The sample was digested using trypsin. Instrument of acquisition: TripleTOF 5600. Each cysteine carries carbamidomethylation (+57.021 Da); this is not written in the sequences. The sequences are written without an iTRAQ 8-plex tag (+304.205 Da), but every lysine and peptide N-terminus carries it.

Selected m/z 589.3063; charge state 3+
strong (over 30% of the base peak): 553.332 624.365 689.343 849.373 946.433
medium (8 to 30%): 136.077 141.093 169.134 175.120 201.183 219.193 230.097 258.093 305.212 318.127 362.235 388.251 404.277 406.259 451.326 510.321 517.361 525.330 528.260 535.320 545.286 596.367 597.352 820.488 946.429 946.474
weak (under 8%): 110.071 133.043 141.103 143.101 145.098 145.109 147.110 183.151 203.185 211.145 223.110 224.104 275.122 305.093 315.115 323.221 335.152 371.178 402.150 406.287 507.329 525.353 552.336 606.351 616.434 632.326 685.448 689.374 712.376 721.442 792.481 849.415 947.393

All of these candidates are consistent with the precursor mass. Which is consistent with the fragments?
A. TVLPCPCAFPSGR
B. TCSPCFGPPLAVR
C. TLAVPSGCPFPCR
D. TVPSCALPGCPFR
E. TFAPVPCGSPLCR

Answer: E
Matches among the b and y ions: 2 for A, 2 for B, 3 for C, 2 for D and 11 for E.

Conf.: firm
Matched peaks:
Imm-C(cam)	133.043
y1	175.120
internal PL-CO	183.151
internal PL	211.145
internal PC-CO	230.097
internal PC	258.093
internal CGS	305.093
tag ion	305.212
internal PCG	315.115
y2-NH3	318.127
y2	335.152
internal PLC	371.178
b1	406.259
a2	525.330
y4-NH3	528.260
b2-H2O	535.320
y4	545.286
b2	553.332
a3	596.367
b3-H2O	606.351
b3	624.365
y5	632.326
y6	689.343
b5	820.488
y7	849.373
y8	946.429